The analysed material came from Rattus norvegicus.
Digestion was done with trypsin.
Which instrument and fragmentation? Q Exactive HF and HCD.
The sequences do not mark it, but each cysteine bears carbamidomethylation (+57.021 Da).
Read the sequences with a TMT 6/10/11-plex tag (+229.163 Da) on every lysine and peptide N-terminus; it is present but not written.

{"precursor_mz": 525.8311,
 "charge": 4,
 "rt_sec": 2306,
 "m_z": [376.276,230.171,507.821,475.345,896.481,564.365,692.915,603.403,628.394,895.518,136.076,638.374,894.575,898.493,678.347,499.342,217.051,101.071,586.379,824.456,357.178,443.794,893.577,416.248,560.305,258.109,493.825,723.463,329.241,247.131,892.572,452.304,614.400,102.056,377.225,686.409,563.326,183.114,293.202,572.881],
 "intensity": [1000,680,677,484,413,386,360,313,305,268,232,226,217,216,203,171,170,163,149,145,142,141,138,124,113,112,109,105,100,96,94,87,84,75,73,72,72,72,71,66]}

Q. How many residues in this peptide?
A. It has 12 residues.

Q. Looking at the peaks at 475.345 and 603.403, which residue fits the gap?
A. Taking the difference yields 128.058, in agreement with glutamine (Q), residue mass 128.059.

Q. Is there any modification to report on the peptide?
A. No modifications to list.

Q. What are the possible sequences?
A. KVEAQLQELQVK (confident, 99%)

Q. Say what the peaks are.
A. 376.276 y1, 475.345 y2, 603.403 y3, 443.794 b4++, 507.821 b5++, 564.365 b6++, 628.394 b7++, 692.915 b8++, 586.379 y3-NH3, 258.109 int(QE), 101.071 Q immonium, 102.056 E immonium, 230.171 tag ion